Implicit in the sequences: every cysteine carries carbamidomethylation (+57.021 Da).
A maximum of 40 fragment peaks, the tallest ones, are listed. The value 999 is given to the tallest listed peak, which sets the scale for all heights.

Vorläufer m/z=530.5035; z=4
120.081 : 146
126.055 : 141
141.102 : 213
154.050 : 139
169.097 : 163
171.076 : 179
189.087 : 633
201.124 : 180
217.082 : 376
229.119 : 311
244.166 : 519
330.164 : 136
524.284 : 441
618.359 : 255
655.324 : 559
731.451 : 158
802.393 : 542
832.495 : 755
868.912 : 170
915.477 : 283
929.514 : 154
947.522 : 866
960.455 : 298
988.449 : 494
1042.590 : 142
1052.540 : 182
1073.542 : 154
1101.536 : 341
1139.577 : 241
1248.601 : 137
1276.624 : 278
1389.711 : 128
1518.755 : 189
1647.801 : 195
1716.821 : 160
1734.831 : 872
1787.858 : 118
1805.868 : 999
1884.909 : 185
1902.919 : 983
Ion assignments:
* 120.081 = imm(F)
* 141.102 = internal PA-CO
* 169.097 = internal PA
* 189.087 = a2
* 217.082 = b2
* 524.284 = y4
* 655.324 = y5
* 802.393 = y6
* 915.477 = y7
* 1052.540 = y8
* 1139.577 = y9
* 1276.624 = y10
* 1389.711 = y11
* 1518.755 = y12
* 1647.801 = y13
* 1716.821 = y14-H2O
* 1734.831 = y14
* 1787.858 = y15-H2O
* 1805.868 = y15
* 1884.909 = y16-H2O
* 1902.919 = y16
Hits: {"SEPASEELHSHLFMSYVR": "very high"}
Modified residues: none
Formula: C93H139N25O30S
Calculated mass: 2117.9840 Da
Mass error: +0.4 ppm
Explained intensity: 59%
Backbone bonds with an ion: 13 of 17
Organism: Trichoplusia ni
Precursor neutral mass: 2117.985 Da

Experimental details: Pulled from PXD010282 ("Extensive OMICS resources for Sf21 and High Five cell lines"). Species in the dataset: Spodoptera frugiperda and Trichoplusia ni. Recorded for this sample: strain: High Five; material: cells; extract: tryptic peptides, high pH reversed-phase prefractionated; method: MaxQuant Andromeda peak list, HCD FTMS. enzyme=trypsin. Peaks come from MaxQuant's processed lists, in which most multiply charged fragments are given as 1+.